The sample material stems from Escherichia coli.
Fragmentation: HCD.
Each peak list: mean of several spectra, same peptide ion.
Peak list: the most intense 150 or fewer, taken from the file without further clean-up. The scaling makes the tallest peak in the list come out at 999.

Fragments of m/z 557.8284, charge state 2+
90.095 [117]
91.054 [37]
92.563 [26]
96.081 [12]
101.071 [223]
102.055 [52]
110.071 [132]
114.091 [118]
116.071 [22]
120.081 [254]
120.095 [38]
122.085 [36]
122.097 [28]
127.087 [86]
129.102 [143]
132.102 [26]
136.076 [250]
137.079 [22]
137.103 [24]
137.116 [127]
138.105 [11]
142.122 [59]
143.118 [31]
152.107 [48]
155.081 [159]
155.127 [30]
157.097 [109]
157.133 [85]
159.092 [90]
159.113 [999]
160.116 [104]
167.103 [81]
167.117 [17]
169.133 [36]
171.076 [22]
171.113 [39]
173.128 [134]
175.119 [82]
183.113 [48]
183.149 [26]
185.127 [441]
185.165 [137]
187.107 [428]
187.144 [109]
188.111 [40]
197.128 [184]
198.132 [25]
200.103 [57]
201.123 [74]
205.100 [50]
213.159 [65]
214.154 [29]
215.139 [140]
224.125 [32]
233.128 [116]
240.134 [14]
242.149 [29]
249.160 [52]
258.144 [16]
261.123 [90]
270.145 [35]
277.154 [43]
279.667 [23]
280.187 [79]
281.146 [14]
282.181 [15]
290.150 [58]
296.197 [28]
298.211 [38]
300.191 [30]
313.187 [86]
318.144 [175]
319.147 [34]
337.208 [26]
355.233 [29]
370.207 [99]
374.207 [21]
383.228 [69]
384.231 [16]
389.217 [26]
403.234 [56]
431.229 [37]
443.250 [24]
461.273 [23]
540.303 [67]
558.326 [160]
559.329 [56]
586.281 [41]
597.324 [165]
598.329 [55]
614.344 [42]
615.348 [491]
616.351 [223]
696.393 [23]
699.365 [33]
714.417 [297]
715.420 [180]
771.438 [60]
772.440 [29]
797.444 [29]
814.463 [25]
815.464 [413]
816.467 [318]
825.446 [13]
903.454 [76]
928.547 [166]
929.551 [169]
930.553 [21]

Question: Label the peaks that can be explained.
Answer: 127.09 -> int. GP-CO | 129.10 -> int. VG-CO | 136.08 -> immonium Y | 137.08 -> immonium Y M+1 | 155.08 -> int. GP | 157.10 -> int. VG | 159.11 -> a2 | 160.12 -> a2 M+1 | 167.12 -> y1-H2O | 173.13 -> int. TV-CO | 183.11 -> int. TV-H2O | 185.13 -> y1 | 185.17 -> int. VI-CO | 187.11 -> b2 | 187.14 -> int. IT-CO | 188.11 -> b2 M+1 | 197.13 -> int. IT-H2O | 198.13 -> int. IT-H2O M+1 | 201.12 -> int. TV | 213.16 -> int. VI | 215.14 -> int. IT | 233.13 -> int. PY-CO | 240.13 -> int. TVG-H2O | 249.16 -> int. YL-CO | 258.14 -> int. TVG | 261.12 -> int. PY | 277.15 -> int. YL | 282.18 -> b3-H2O | 298.21 -> y2 | 300.19 -> b3 | 318.14 -> int. GPY | 319.15 -> int. GPY M+1 | 374.21 -> int. PYL | 383.23 -> b4-H2O | 384.23 -> b4-H2O M+1 | 431.23 -> int. GPYL | 461.27 -> y3 | 615.35 -> y5 | 616.35 -> y5 M+1 | 714.42 -> y6 | 715.42 -> y6 M+1 | 815.46 -> y7 | 816.47 -> y7 M+1 | 928.55 -> y8 | 929.55 -> y8 M+1 | 930.55 -> y8 M+2

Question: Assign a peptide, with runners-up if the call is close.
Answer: SVITVGPYLR(+10.01) - almost certain, 99%

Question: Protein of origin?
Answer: DNA-directed RNA polymerase subunit beta' (rpoC, P0A8T7), residues 353 to 362.

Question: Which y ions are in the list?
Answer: y1, y2, y3, y5, y6, y7 and y8.

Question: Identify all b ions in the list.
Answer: b2 and b3.